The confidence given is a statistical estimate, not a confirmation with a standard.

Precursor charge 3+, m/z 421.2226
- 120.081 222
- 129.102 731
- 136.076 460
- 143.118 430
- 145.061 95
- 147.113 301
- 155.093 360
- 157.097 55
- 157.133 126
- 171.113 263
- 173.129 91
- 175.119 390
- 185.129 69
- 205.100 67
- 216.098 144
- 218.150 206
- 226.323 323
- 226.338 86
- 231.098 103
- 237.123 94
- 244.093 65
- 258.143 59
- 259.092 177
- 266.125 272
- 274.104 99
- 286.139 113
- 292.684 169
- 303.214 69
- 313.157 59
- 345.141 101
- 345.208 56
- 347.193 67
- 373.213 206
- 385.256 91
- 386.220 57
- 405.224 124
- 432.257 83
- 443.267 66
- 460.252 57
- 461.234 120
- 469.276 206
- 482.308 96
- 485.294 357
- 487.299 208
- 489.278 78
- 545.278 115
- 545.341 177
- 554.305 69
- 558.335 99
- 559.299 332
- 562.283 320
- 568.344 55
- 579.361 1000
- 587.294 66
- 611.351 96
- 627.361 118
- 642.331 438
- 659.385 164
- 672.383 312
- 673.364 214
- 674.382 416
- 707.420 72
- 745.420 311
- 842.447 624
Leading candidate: HKGTYLTNEAK
Posterior probability: 90%
Theoretical neutral mass: 1260.6463 Da; Error: -0.2 ppm; Cleavages seen: 6 of 10; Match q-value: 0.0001; From protein: Cell adhesion molecule 2 (Cadm2, Q1WIM2); Position in protein: 395-405; Protein's organism: Rattus norvegicus; Precursor neutral mass: 1260.646 Da
Marked peaks: 147.113 = y1; 218.150 = y2; 347.193 = y3; 461.234 = y4; 562.283 = y5; 587.294 = b5; 129.102 = y1-H2O; 559.299 = a5; 136.076 = imm(Y)

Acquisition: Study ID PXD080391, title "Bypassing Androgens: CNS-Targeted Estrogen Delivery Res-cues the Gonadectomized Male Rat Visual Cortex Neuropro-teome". Organism: Rattus norvegicus. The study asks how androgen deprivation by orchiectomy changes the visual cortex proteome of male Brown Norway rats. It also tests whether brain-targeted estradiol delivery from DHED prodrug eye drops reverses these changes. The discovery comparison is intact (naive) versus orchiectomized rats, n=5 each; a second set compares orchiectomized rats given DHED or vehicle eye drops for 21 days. Visual cortex homogenized in 8 M urea, reduced, alkylated, trypsin digested, C18 cleanup; nanoLC on PepMap Neo C18 with Orbitrap Exploris 480, positive mode, DDA (90 min gradient) and DIA (60 min, variable 8 m/z windows). The sample: strain: Brown Norway; material: visual cortex; treatment: orchiectomy. The peptides result from digestion with trypsin. The spectra were recorded on Orbitrap Exploris 480.